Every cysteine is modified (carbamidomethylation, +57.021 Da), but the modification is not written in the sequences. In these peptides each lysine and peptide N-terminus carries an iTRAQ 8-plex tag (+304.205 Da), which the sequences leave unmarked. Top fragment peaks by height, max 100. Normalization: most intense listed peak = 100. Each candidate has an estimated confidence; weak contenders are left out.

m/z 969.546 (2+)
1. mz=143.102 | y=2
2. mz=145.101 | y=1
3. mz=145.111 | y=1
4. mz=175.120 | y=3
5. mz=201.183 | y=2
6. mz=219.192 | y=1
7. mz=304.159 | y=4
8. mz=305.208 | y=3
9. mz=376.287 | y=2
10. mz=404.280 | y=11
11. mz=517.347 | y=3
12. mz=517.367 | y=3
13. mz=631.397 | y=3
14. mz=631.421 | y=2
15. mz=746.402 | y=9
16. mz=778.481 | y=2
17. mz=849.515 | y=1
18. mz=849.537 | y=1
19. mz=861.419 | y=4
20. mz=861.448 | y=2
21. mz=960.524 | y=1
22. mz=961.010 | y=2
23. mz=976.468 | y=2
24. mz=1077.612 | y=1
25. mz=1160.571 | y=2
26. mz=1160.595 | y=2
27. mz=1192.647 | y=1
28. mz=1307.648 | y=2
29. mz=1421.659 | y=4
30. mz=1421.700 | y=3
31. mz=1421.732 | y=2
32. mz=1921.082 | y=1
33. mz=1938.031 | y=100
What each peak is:
175.120 → y1
304.159 → y2
376.287 → a1
404.280 → b1
517.367 → b2
631.397 → b3
746.402 → y6
778.481 → b4
849.515 → b5
861.419 → y7
960.524 → precursor-H2O 2+
961.010 → precursor-NH3 2+
976.468 → y8
1077.612 → b7
1160.571 → y10
1192.647 → b8
1307.648 → y11
1421.700 → y12
1938.031 → precursor
Ranked matches:
- VLNFAIDDSILEER - 99%
Modified residues: only the fixed ones
Chemical formula: C79[13C]7H140N21[15N]O28
Monoisotopic mass: 1937.0413 Da
Explained intensity: 85%
Backbone bonds with an ion: 10 of 13
Protein: adenylate kinase (Ahy_A01g002415, A0A445ER63)
Precursor neutral mass: 1937.077 Da
Stretches of unproven order: S9-E12

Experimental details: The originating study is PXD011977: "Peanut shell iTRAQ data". Sample organism: Arachis hypogaea. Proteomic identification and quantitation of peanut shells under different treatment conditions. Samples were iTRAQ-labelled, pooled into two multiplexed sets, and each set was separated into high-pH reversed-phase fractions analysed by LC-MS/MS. The sample: run type: fraction series; material: shell; extract: high-pH reversed-phase peptide fraction; itraq channels: mixed treatment conditions. enzyme=trypsin. The data come from TripleTOF 5600.